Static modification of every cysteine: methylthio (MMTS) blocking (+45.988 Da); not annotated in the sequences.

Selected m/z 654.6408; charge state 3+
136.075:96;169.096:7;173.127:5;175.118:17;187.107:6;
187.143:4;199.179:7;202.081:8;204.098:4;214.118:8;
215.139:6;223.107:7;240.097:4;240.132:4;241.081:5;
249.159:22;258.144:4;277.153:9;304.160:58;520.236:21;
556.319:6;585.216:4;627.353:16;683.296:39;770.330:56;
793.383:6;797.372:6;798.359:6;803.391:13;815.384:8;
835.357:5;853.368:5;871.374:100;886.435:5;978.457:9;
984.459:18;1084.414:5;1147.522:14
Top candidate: VNSEQSGIYITSYTDER [very high, 99%]
Elemental formula: C83H128N22O33
Theoretical neutral mass: 1960.9014 Da
Error: -0.4 ppm
Intensity explained: 83%
Protein match: Aminopeptidase 2, mitochondrial (APE2, P32454)
Position in protein: 617-633
Species: Saccharomyces cerevisiae
Measured neutral mass: 1960.901 Da
Order not shown by the fragments: V1-N2, S3-I8, T14-D15
Fragment matches: 175.118 = y1 | 304.160 = y2 | 520.236 = y4 | 683.296 = y5 | 770.330 = y6 | 871.374 = y7 | 984.459 = y8 | 1147.522 = y9 | 214.118 = b2 | 815.384 = b8 | 978.457 = b9 | 853.368 = y7-H2O | 797.372 = b8-H2O | 798.359 = b8-NH3 | 187.143 = internal IT-CO | 202.081 = internal NS | 215.139 = internal IT | 240.132 = internal SGI-H2O | 249.159 = internal IY-CO | 258.144 = internal SGI | 277.153 = internal IY | 136.075 = Imm-Y

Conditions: Species: Saccharomyces cerevisiae. Enzyme used for proteolysis: trypsin. Measurements were performed with Q Exactive as the instrument.